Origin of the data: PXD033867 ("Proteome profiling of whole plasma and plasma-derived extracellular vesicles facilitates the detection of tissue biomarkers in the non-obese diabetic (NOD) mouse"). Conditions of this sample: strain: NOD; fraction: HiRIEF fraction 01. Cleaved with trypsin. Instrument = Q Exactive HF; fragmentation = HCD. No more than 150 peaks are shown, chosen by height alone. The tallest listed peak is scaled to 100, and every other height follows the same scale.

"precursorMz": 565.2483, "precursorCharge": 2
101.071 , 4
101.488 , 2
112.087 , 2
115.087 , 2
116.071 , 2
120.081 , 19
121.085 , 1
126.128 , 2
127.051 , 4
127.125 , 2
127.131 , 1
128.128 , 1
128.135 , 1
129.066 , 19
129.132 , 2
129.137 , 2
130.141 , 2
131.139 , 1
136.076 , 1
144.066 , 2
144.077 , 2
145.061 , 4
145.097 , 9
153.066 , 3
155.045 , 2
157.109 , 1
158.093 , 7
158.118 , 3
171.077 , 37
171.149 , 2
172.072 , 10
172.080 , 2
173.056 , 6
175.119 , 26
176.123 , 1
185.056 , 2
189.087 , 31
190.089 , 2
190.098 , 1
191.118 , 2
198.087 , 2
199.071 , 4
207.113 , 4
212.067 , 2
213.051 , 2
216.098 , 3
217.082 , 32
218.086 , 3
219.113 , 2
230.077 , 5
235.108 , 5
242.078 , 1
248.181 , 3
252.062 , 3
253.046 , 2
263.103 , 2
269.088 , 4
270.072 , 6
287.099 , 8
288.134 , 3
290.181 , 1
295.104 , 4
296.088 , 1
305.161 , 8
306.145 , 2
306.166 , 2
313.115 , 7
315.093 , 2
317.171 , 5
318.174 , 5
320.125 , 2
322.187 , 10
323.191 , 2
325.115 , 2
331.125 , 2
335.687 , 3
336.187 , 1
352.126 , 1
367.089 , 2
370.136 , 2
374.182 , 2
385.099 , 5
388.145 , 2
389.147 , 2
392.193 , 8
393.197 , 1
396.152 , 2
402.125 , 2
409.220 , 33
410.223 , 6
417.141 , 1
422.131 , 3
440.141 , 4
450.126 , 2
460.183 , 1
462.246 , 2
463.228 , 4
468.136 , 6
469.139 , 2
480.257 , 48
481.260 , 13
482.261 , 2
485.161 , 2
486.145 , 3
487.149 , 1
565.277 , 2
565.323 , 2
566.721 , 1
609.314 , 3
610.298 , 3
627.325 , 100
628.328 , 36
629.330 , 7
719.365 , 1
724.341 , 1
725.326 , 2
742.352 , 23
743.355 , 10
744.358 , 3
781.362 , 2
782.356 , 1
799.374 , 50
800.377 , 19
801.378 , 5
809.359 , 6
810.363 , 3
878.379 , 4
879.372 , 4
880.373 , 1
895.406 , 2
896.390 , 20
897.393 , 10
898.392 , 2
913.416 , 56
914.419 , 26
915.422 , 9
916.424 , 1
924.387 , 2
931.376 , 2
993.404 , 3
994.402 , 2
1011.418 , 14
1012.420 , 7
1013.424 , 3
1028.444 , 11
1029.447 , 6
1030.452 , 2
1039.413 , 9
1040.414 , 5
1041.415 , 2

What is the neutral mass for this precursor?
1128.482 Da [(m/z − 1.00728) × 2].

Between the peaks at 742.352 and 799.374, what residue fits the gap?
gap=57.022; residue=glycine (G); residue mass=57.021

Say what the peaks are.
[(175.119, "y1+ +R"), (322.187, "y2+ +F"), (409.220, "y3+ +S"), (480.257, "y4+ +A"), (627.325, "y5+ +F"), (742.352, "y6+ +D"), (799.374, "y7+ +G"), (913.416, "y8+ +N"), (1028.444, "y9+ +D"), (217.082, "b2+ +TD"), (331.125, "b3+ +N"), (388.145, "b4+ +G"), (157.109, "y1-H2O+"), (158.093, "y1-NH3+"), (305.161, "y2-NH3+"), (392.193, "y3-NH3+"), (462.246, "y4-H2O+"), (463.228, "y4-NH3+"), (609.314, "y5-H2O+"), (610.298, "y5-NH3+"), (724.341, "y6-H2O+"), (725.326, "y6-NH3+"), (781.362, "y7-H2O+"), (895.406, "y8-H2O+"), (896.390, "y8-NH3+"), (1011.418, "y9-NH3+"), (199.071, "b2-H2O+"), (313.115, "b3-H2O+"), (370.136, "b4-H2O+"), (485.161, "b5-H2O+"), (486.145, "b5-NH3+"), (189.087, "a2+"), (144.077, "internal NG-CO"), (145.061, "internal GD-CO"), (172.072, "internal NG"), (173.056, "internal GD"), (191.118, "internal FA-CO"), (207.113, "internal SF-CO"), (219.113, "internal FA"), (230.077, "internal DN"), (235.108, "internal SF"), (263.103, "internal DF"), (287.099, "internal DNG"), (288.134, "internal FAS-H2O"), (306.145, "internal FAS"), (320.125, "internal GDF"), (402.125, "internal DNGD"), (112.087, "immonium R-NH3"), (120.081, "immonium F"), (126.128, "tag reporter"), (127.125, "tag reporter"), (127.131, "tag reporter"), (128.128, "tag reporter"), (128.135, "tag reporter"), (129.132, "tag reporter"), (129.137, "tag reporter"), (130.141, "tag reporter"), (131.139, "tag reporter"), (121.085, "immonium F M+1"), (176.123, "y1+ M+1"), (190.089, "a2+ M+1"), (218.086, "b2+ M+1"), (306.166, "y2-NH3+ M+1"), (323.191, "y2+ M+1"), (393.197, "y3-NH3+ M+1"), (410.223, "y3+ M+1"), (481.260, "y4+ M+1"), (482.261, "y4+ M+2"), (487.149, "b5-NH3+ M+1"), (628.328, "y5+ M+1"), (629.330, "y5+ M+2"), (743.355, "y6+ M+1"), (744.358, "y6+ M+2"), (800.377, "y7+ M+1"), (801.378, "y7+ M+2"), (897.393, "y8-NH3+ M+1"), (898.392, "y8-NH3+ M+2"), (914.419, "y8+ M+1"), (915.422, "y8+ M+2"), (916.424, "y8+ M+3"), (1012.420, "y9-NH3+ M+1"), (1013.424, "y9-NH3+ M+2"), (1029.447, "y9+ M+1"), (1030.452, "y9+ M+2")]

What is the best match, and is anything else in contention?
TDNGDFASFR (prob. 99%)

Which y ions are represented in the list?
y1, y2, y3, y4, y5, y6, y7, y8 and y9.

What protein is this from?
Histidine-rich glycoprotein (Hrg, Q9ESB3), residues 165 to 174.